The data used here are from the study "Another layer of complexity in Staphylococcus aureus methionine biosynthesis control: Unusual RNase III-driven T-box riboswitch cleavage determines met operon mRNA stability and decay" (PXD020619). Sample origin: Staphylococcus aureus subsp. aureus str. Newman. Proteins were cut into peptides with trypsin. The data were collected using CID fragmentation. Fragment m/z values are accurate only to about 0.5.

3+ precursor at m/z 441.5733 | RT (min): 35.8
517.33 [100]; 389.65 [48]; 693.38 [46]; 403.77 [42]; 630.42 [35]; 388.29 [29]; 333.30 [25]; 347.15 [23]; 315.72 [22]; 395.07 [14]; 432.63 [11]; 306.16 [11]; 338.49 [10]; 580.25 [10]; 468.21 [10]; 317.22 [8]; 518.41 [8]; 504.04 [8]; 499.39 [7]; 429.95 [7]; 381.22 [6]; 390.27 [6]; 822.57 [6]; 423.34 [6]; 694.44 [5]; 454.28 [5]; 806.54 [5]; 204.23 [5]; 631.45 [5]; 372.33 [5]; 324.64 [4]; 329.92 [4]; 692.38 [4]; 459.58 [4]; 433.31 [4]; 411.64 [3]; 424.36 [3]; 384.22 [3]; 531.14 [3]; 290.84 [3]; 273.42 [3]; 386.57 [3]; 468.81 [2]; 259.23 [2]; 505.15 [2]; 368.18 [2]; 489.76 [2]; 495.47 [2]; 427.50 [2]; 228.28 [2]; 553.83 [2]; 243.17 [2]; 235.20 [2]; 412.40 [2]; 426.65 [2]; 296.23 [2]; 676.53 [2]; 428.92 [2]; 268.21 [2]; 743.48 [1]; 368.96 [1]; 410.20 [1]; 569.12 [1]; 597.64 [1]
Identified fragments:
403.77	y7^2 or b7^2
468.21	b8^2 or y8-H2O^2
517.33	y4 or b4
ID: QKIM[Oxidation]SSDKTIR (moderate)
Measured neutral mass: 1321.698 Da